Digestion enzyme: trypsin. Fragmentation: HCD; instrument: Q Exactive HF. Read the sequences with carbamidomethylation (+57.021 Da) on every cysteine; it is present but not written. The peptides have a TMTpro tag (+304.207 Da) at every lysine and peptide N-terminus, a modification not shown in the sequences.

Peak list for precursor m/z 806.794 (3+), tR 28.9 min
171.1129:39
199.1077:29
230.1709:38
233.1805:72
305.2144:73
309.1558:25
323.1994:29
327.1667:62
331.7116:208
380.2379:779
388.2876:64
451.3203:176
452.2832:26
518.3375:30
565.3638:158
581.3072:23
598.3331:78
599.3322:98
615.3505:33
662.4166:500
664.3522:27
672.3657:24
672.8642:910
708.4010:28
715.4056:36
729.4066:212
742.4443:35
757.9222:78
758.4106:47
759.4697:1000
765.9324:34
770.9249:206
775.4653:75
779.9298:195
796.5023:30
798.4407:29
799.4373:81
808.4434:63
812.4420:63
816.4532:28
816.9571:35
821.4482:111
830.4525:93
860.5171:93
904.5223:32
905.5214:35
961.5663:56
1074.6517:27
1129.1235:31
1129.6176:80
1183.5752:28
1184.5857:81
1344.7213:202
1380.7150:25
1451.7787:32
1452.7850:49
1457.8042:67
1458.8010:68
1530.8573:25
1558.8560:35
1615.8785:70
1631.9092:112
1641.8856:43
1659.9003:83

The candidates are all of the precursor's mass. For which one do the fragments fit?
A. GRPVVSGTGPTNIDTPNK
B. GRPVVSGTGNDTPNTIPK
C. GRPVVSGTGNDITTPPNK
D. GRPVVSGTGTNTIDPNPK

The peptide is GRPVVSGTGNDITTPPNK (C). The matched b and y ions number 5 for A, 6 for B, 19 for C and 8 for D.

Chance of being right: 0.99
Ions assigned:
171.1129,int TP-CO
199.1077,int TP
305.2144,whole tag
309.1558,int PPN
323.1994,y(3)-NH3²⁺
331.7116,y(3)²⁺
380.2379,y(4)²⁺
451.3203,y(1)
518.3375,b(2)
565.3638,y(2)
615.3505,b(10)²⁺
662.4166,y(3)
664.3522,b(11)-NH3²⁺
672.3657,y(10)-NH3²⁺
672.8642,b(11)²⁺
729.4066,b(12)²⁺
742.4443,y(4)-NH3
759.4697,y(4)
770.9249,b(13)-H2O²⁺
779.9298,b(13)²⁺
796.5023,b(5)-NH3
821.4482,b(14)-H2O²⁺
830.4525,b(14)²⁺
860.5171,y(5)
961.5663,y(6)
1074.6517,y(7)
1344.7213,b(11)
1457.8042,b(12)
1458.8010,b(12) 13C
1530.8573,a(13)
1558.8560,b(13)
1631.9092,a(14)
1641.8856,b(14)-H2O
1659.9003,b(14)